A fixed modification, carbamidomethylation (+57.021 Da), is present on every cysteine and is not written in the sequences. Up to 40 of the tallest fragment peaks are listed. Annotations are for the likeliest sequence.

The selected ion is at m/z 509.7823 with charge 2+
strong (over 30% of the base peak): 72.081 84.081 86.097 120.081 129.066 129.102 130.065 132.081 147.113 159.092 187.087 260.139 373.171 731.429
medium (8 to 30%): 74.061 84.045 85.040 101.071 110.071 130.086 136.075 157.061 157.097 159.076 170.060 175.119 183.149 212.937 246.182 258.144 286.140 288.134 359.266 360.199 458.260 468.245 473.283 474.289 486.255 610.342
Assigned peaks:
147.113: y1
246.182: y2
359.266: y3
474.289: y4
731.429: y7
288.134: b2
129.102: y1-H2O
130.086: y1-NH3
74.061: a1
260.139: a2
258.144: SAV internal
286.140: AVD internal
373.171: SAVD internal
72.081: imm(V)
84.081: imm(K-NH3)
86.097: imm(L/I)
159.092: imm(W)
Leading candidate: TWSAVDLVK
P(correct): 0.99
PTMs: none
Elemental formula: C47H75N11O14
Calculated monoisotopic mass: 1017.5495 Da
Bonds covered: 5 of 8
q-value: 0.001
Order not fixed by the main ion series: T1-W2, S3-V5

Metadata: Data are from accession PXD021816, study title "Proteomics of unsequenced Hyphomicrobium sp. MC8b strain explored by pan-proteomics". The sample analysed here came from Hyphomicrobium sp. MC8b. Sample conditions: strain: MC8b; material: cells; medium: mineral minimal medium; time: exponential phase; genome: PRJEB40967. Proteolysis was carried out with trypsin. MS instrument: Q Exactive HF.